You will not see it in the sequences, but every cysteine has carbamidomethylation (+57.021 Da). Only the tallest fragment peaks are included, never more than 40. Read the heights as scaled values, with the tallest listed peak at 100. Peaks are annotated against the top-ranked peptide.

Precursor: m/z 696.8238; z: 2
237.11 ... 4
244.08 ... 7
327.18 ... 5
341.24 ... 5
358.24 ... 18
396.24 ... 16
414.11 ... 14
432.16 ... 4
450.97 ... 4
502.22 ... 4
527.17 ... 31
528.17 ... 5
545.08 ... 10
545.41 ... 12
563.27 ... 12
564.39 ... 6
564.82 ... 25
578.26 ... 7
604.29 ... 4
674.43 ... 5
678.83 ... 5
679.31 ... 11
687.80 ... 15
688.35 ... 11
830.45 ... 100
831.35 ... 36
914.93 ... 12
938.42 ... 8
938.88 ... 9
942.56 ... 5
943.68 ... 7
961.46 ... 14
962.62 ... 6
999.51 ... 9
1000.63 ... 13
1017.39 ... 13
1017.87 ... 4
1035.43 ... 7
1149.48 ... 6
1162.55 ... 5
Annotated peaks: y2 +PK = 244.08 | y3 +N = 358.24 | y5 +FV = 604.29 | y7 +PE = 830.45 | y8 +M = 961.46 | y11 +GGS = 1162.55 | b5 = 432.16 | b6 +M = 563.27 | b10 = 1035.43 | b11 +N = 1149.48 | y3-NH3 = 341.24 | b4-H2O = 327.18 | b5-H2O = 414.11 | b10-H2O = 1017.39 | prec-H2O++ = 687.80 | b6 M+1 = 564.39 | y7 M+1 = 831.35 | y8 M+1 = 962.62
Shortlist:
- ETGGSMPEFVNPK: confident
Elemental formula: C60H93N15O21S
Calculated mass: 1391.6391 Da
Mass error: -4.4 ppm
Explained intensity: 56%
Cleavages seen: 6 of 12
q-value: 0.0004
Residues the ladder does not order: E1-T2, G3-S5, P7-E8, F9-V10, P12-K13

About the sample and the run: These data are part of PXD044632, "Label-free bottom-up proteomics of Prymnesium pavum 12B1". Organism of origin: Prymnesium parvum. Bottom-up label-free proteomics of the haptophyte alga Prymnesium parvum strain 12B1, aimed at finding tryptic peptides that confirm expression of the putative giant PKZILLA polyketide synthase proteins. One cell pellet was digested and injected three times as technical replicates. Sample details: strain: 12B1; material: lyophilized cell pellet; extract: tryptic peptides (urea/SDS lysate). The peptides result from digestion with trypsin. Instrument used: Orbitrap Fusion. Fragmentation used: CID. Low-resolution MS/MS; allow 0.5 m/z on fragment masses.